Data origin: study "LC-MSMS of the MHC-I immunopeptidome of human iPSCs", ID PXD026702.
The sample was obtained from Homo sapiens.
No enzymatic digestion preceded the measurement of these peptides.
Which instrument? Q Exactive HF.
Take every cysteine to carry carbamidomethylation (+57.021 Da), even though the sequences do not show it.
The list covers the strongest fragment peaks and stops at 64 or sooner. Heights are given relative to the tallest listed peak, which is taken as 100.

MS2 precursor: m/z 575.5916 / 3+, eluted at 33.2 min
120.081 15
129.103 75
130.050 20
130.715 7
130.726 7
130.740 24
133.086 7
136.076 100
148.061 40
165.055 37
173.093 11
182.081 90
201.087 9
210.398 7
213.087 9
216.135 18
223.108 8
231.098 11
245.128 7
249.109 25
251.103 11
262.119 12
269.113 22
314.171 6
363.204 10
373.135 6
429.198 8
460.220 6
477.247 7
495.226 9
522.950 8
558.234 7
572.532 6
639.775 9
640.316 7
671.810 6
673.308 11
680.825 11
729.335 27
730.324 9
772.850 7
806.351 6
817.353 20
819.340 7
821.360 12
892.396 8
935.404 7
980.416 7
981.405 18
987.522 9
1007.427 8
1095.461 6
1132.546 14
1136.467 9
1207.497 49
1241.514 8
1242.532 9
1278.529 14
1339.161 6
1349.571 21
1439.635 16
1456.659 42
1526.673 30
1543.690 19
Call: SKFNYSGSGGRSGGNSY [fairly high, 90%]
Molecular formula: C72H105N23O27; Monoisotopic mass: 1723.7550 Da; Bond coverage: 7 of 16; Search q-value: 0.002; Source protein: Interleukin enhancer-binding factor 3 (ILF3, Q12906); Order not shown by the fragments: S1-K2, S6-G14
Annotation: 182.081 [y1], 269.113 [y2], 216.135 [b2], 363.204 [b3], 477.247 [b4], 640.316 [b5], 671.810 [b14 2+], 1456.659 [b15], 1543.690 [b16], 251.103 [y2-H2O], 980.416 [y11-H2O], 981.405 [y11-NH3], 460.220 [b4-NH3], 1439.635 [b15-NH3], 1526.673 [b16-NH3], 120.081 [imm(F)], 136.076 [imm(Y)]